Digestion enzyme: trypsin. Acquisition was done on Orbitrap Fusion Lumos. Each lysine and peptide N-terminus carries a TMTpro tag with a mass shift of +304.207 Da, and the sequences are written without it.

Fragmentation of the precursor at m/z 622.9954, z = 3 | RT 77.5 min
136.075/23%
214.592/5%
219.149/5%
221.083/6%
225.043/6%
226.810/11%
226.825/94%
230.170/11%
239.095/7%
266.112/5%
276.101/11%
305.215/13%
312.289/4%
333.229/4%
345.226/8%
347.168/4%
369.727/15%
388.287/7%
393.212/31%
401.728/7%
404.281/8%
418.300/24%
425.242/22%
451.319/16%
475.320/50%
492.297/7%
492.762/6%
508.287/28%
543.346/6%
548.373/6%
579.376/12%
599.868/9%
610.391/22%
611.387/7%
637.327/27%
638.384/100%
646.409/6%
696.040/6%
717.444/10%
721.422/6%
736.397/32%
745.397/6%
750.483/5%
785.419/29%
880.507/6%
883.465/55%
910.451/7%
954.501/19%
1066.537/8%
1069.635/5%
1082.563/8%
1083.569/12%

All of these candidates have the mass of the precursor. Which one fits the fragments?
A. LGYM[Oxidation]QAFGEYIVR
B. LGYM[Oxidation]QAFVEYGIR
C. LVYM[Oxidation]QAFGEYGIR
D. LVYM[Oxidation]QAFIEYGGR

Answer: B (LGYM[Oxidation]QAFVEYGIR).

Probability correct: 99%
Peak assignments: Y immonium at 136.075, int(M[Oxidation]Q) at 276.101, tag ion at 305.215, y3 at 345.226, b1 at 418.300, b2 at 475.320, y4 at 508.287, a3 at 610.391, y5 at 637.327, b3 at 638.384, b4-CH4SO at 721.422, y6 at 736.397, b4 at 785.419, y7 at 883.465, y8 at 954.501, y9 at 1082.563